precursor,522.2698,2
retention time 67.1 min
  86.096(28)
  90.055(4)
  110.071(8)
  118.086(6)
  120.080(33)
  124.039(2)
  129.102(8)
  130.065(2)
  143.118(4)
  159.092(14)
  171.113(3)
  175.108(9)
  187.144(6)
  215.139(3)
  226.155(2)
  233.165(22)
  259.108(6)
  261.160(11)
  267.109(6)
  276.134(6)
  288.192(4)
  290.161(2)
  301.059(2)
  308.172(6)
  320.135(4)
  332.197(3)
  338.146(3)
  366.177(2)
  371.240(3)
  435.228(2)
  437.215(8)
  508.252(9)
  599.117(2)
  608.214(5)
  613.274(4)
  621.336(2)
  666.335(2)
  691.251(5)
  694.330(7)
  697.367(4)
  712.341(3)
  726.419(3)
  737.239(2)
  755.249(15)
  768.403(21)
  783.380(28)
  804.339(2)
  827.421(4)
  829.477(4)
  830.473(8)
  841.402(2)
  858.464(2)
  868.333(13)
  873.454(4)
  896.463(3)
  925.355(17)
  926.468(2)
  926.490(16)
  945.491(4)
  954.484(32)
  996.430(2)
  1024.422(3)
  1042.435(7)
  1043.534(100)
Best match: FLAVHEAWA
P(correct): 0.99
Chemical formula: C51H70N12O12; Calculated monoisotopic mass: 1042.5236 Da; Error: +1.4 ppm; Order not shown by the fragments: H5-E6
Assigned peaks:
immonium L/I: 86.096
y1: 90.055
immonium H: 110.071
immonium F: 120.080
internal AV-28: 143.118
immonium W: 159.092
internal AV: 171.113
a2: 233.165
b2: 261.160
internal HE: 267.109
y2: 276.134
internal AVH: 308.172
internal HEA-18: 320.135
b3: 332.197
internal HEA: 338.146
internal VHE: 366.177
internal AVHE: 437.215
y5: 613.274
y6-18: 694.330
b6: 697.367
y6: 712.341
b7: 768.403
y7: 783.380
y8: 896.463
a8: 926.490
b8: 954.484
p: 1043.534

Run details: Organism: Homo sapiens. Sample conditions: run type: fraction series; strain: SK-N-MC expressing HLA-A*02:01; material: cells; health: Ewing sarcoma; treatment: untreated; extract: HLA class I peptides (bb7.2 immunoprecipitation); fraction: 3. Peptides analyzed as is, no protease digest. Source instrument: Orbitrap Fusion.